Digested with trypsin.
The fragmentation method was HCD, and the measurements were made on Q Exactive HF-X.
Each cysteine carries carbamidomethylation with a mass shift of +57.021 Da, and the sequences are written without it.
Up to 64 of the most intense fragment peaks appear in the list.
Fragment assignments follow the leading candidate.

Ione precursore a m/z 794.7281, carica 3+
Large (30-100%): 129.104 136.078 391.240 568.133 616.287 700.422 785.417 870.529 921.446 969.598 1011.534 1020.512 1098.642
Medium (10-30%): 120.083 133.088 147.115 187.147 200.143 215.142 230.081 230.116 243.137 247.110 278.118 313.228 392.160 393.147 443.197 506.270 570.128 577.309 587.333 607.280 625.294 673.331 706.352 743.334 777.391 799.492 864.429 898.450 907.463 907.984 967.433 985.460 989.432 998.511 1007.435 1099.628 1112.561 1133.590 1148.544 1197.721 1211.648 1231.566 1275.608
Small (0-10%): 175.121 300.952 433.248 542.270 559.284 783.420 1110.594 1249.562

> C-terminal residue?
That is lysine (K).

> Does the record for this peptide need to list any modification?
Negative.

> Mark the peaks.
147.12 y1 +K, 391.24 y3 +PF, 506.27 y4 +D, 577.31 y5 +A, 706.35 y6 +E, 777.39 y7 +A, 864.43 y8 +S, 921.45 y9 +G, 1020.51 y10 +V, 1133.59 y11 +I, 243.14 b2 +EL, 985.46 b9, 625.29 b11^2+ +YT, 129.10 y1-H2O, 1231.57 b11-H2O, 616.29 b11-H2O^2+, 673.33 b12-NH3^2+, 215.14 a2, 120.08 imm F, 136.08 imm Y

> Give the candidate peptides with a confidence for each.
ELPKGDDETYTIVGSAEADPFK [99%]

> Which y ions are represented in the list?
y1, y3, y4, y5, y6, y7, y8, y9, y10 and y11.

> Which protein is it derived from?
Transcription elongation factor GreA (greA, A0A1D2L036, Brochothrix thermosphacta), residues 111 to 132.

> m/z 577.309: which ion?
The ion y5 accounts for m/z 577.309: the last 5 residues (ADPFK), charge 1+.